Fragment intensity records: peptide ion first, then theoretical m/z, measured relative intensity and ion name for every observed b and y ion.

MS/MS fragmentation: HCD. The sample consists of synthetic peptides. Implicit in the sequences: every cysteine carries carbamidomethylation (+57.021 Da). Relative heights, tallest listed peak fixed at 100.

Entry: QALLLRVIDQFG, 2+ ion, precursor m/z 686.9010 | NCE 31
200.103	26	b2
223.108	100	y2
313.187	40	b3
351.166	9	y3
397.766	7	b7^2+
426.271	11	b4
466.193	9	y4
511.821	9	b9^2+
695.456	16	b6
794.525	12	b7
834.447	21	y7
907.609	45	b8
947.531	49	y8
1022.636	48	b9
1060.615	51	y9
1150.694	55	b10
1173.699	32	y10

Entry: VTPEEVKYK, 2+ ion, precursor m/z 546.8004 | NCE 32
147.113	5	y1
201.123	18	b2
310.176	5	y2
427.219	2	b4
438.271	3	y3
446.742	100	y7^2+
497.266	8	y8^2+
537.340	5	y4
666.382	11	y5
795.425	11	y6
892.477	35	y7

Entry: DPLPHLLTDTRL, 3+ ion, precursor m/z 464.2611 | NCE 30
213.087	28	b2
280.645	6	b5^2+
326.171	9	b3
337.187	4	b6^2+
389.251	89	y3
484.780	59	y8^2+
504.278	22	y4
533.306	100	y9^2+
560.283	10	b5
589.848	17	y10^2+
605.325	78	y5
638.375	3	y11^2+
673.367	4	b6
718.409	62	y6
831.493	55	y7
968.552	9	y8
1065.605	3	y9

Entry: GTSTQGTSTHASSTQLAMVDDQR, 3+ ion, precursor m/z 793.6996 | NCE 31
159.076	20	b2
175.119	15	y1
303.178	87	y2
418.204	26	y3
475.215	5	b5
533.231	35	y4
632.300	55	y5
652.789	5	b14^2+
763.340	83	y6
773.361	5	b16^2+
779.868	13	y14^2+
830.391	10	y15^2+
834.377	100	y7
924.431	6	y17^2+
947.461	42	y8
952.942	16	y18^2+
958.422	13	b10
981.447	5	b20^2+
1016.971	6	y19^2+
1029.460	8	b11
1075.520	17	y9
1111.011	11	y21^2+
1263.600	7	y11
1350.632	22	y12
1421.669	13	y13
1432.630	6	b15

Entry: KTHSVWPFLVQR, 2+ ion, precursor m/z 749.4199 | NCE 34
175.119	23	y1
230.150	4	b2
303.178	7	y2
367.209	9	b3
380.229	1	y6^2+
402.246	5	y3
454.241	4	b4
473.269	2	y7^2+
515.330	4	y4
553.309	12	b5
634.849	30	y10^2+
662.398	5	y5
685.372	9	y11^2+
739.389	9	b6
759.451	100	y6
945.531	78	y7
1044.599	36	y8
1131.631	60	y9
1268.690	6	y10
1369.738	3	y11

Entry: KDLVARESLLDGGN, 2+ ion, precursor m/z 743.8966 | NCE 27
133.061	25	y1
190.082	11	y2
244.129	14	b2
247.104	12	y3
357.213	12	b3
362.131	31	y4
456.282	10	b4
475.215	16	y5
506.793	10	b9^2+
527.319	4	b5
563.335	27	b10^2+
588.299	2	y6
620.848	100	b11^2+
649.359	19	b12^2+
677.870	47	b13^2+
683.420	4	b6
812.462	6	b7
899.495	7	b8
960.474	7	y9
1012.579	24	b9
1031.512	22	y10
1125.663	27	b10
1130.580	10	y11
1240.690	12	b11
1243.664	11	y12
1354.733	4	b13
1358.691	10	y13

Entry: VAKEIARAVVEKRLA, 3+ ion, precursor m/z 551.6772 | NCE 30
171.113	19	b2
384.740	2	b7^2+
428.250	4	b4
519.327	26	b10^2+
556.849	4	y10^2+
613.391	30	y11^2+
677.912	62	y12^2+
741.959	100	y13^2+
777.478	70	y14^2+

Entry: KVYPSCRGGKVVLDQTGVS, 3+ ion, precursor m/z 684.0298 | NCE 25
106.050	12	y1
205.118	24	y2
228.171	18	b2
363.187	12	y4
391.234	24	b3
567.298	12	b10^2+
616.832	6	b11^2+
666.366	24	b12^2+
722.908	24	b13^2+
780.422	24	b14^2+
830.428	29	y16^2+
844.451	29	b15^2+
894.975	35	b16^2+
911.959	47	y17^2+
923.486	100	b17^2+
961.494	24	y18^2+
973.020	18	b18^2+

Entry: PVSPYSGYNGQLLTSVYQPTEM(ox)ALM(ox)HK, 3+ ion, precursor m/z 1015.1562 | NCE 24
197.128	36	b2
284.160	73	b3
544.277	18	b5
545.257	36	y9^2+
631.309	9	b6
690.818	18	y11^2+
740.352	18	y12^2+
1089.507	100	y9
1150.516	18	b11
1207.080	18	y21^2+
1217.565	9	y10
1263.600	27	b12
1376.684	9	b13
1380.629	45	y11
1424.170	9	y25^2+

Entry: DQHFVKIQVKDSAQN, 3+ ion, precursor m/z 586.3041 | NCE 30
133.061	100	y1
244.093	52	b2
261.119	15	y2
381.152	44	b3
434.737	7	b7^2+
498.767	4	b8^2+
528.220	30	b4
548.301	15	b9^2+
565.812	7	y10^2+
627.289	30	b5
662.310	11	y6
669.862	11	b11^2+
688.880	19	y12^2+
713.378	15	b12^2+
748.896	67	b13^2+
755.383	19	b6
757.410	48	y13^2+
761.379	11	y7
812.926	26	b14^2+
868.468	7	b7
889.437	7	y8
1095.595	7	b9

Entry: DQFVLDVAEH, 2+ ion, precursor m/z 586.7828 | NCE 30
156.077	24	y1
244.093	100	b2
285.119	11	y2
356.156	20	y3
391.161	38	b3
455.225	12	y4
490.230	7	b4
570.252	23	y5
683.336	60	y6
782.404	36	y7
929.473	42	y8

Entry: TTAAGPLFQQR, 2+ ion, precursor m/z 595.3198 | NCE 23
203.103	29	b2
274.140	29	b3
303.178	7	y2
345.177	39	b4
394.724	18	y6^2+
402.198	22	b5
423.235	25	y7^2+
431.236	16	y3
458.754	16	y8^2+
494.272	73	y9^2+
544.796	11	y10^2+
578.305	20	y4
612.335	4	b7
691.389	3	y5
759.404	4	b8
788.441	85	y6
845.463	100	y7
887.462	2	b9
916.500	46	y8
987.537	42	y9
1015.521	2	b10

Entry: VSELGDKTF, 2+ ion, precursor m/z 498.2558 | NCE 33
166.086	53	y1
187.108	62	b2
267.134	16	y2
316.150	29	b3
340.684	3	y6^2+
395.229	37	y3
429.234	5	b4
510.256	18	y4
567.277	100	y5
680.361	75	y6
809.404	38	y7
830.425	9	b8
896.436	81	y8

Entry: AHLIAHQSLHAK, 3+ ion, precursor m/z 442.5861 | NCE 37
147.113	17	y1
209.103	100	b2
218.150	19	y2
322.187	36	b3
355.209	18	y3
386.217	4	b7^2+
410.725	12	y7^2+
429.733	6	b8^2+
435.271	20	b4
446.243	5	y8^2+
468.293	3	y4
502.785	3	y9^2+
506.309	11	b5
555.325	16	y5
559.327	3	y10^2+
643.367	3	b6
683.383	12	y6
820.442	4	y7
858.458	2	b8
891.480	7	y8
971.542	1	b9